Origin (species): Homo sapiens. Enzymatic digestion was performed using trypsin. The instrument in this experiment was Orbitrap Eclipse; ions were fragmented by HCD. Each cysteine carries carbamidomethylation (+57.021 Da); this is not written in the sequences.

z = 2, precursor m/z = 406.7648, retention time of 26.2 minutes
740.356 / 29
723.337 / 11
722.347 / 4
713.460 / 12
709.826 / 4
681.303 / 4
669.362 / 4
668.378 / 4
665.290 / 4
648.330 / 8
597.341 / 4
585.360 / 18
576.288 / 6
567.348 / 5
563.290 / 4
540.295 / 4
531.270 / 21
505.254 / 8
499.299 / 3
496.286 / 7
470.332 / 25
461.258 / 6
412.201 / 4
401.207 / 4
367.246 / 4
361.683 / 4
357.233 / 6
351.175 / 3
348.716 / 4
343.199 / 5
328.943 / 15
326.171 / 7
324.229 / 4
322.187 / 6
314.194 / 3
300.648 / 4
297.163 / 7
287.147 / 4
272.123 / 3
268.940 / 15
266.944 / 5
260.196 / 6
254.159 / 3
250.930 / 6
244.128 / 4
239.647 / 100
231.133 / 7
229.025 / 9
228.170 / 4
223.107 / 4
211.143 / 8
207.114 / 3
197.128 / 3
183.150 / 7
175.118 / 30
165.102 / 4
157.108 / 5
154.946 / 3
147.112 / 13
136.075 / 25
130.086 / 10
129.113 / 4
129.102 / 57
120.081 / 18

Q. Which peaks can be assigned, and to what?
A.
147.112,y(1) +K
260.196,y(2) +I
470.332,y(4) +PL
585.360,y(5) +D
713.460,y(6) +K
357.233,y(6) 2+
228.170,b(2) +VK
343.199,b(3) +D
129.102,y(1)-H2O
130.086,y(1)-NH3
567.348,y(5)-H2O
348.716,y(6)-NH3 2+
211.143,b(2)-NH3
326.171,b(3)-NH3

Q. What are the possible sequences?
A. VKDPLIK
Estimated probability: 95%
Could also be: n/a

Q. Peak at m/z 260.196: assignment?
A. Identity of m/z 260.196: y(2) - the last 2 residues (IK), charge 1+.

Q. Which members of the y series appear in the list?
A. y1, y2, y4, y5 and y6.

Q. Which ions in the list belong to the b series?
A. b2 and b3.

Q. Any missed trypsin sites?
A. Missed after K2; count 1.